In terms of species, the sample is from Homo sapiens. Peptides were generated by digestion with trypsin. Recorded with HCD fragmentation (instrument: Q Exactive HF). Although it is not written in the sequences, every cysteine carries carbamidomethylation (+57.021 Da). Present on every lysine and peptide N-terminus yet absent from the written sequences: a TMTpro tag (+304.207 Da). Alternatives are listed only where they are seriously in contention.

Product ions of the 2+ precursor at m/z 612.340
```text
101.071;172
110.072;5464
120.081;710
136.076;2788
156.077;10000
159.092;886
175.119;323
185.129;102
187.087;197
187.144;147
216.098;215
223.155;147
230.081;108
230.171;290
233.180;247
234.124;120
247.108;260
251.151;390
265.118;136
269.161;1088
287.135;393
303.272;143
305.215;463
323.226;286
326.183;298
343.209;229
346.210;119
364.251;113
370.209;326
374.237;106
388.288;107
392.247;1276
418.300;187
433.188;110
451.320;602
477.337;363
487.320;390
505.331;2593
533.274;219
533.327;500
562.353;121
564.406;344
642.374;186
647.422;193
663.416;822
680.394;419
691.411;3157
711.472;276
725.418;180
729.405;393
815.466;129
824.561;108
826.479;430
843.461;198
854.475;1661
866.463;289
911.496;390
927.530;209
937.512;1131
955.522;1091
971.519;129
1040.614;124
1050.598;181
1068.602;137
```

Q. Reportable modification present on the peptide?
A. Negative.

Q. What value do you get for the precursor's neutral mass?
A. The neutral mass is 1222.665 Da, from (m/z − 1.00728) × 2.

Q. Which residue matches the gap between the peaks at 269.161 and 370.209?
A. Peak-to-peak difference 101.048; matches threonine (T), residue mass 101.048.

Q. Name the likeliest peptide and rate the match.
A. SLWYTLH
Estimated probability: 99%
Lower-ranked matches: n/a

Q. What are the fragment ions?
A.
y1	156.077
y2	269.161
y3	370.209
y4	533.274
b1	392.247
b2	505.331
b3	691.411
b4	854.475
b5	955.522
b6	1068.602
y2-H2O	251.151
b2-H2O	487.320
b5-H2O	937.512
b6-H2O	1050.598
a1	364.251
a2	477.337
a3	663.416
a4	826.479
a5	927.530
a6	1040.614
int(YT-H2O)	247.108
int(YT)	265.118
immonium H	110.072
immonium Y	136.076
immonium W	159.092
intact tag	305.215

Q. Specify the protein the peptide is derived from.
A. GATOR2 complex protein MIOS (MIOS, Q9NXC5), residues 425 to 431.

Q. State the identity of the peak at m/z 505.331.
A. The ion b2 accounts for m/z 505.331: the first 2 residues (SL), charge 1+.